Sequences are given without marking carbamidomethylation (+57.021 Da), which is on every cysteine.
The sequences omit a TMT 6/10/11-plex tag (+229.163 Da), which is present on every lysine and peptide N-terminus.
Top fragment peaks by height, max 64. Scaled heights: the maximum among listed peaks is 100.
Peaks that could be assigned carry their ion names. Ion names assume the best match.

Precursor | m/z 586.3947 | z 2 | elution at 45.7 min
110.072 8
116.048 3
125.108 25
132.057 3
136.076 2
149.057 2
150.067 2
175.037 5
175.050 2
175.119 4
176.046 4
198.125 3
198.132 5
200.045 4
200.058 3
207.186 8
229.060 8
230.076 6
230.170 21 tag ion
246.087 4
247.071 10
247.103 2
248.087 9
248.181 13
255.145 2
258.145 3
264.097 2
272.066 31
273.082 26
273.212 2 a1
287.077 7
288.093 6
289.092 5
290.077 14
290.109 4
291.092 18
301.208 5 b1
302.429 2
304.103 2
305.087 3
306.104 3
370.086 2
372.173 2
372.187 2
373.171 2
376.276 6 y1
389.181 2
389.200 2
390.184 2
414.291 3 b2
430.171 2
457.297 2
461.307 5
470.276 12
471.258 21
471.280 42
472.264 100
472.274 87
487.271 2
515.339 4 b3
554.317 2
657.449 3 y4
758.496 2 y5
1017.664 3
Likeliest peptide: ALTAPLK
Probability: 90%
Modifications: only the fixed ones
Mass error: +0.6 ppm
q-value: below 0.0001
Stretches of unproven order: A4-L6

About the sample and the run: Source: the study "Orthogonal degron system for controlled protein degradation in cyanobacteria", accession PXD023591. The sample material stems from Synechococcus elongatus PCC 7942 = FACHB-805. Conditions of this sample: strain: PCC 7942; method: TMT labelling, nanoLC-MS/MS Q Exactive HF-X, HCD DDA; mixed conditions: uninduced, 2 h induced, 4 h induced degron system (3 replicates each). The protease here was trypsin.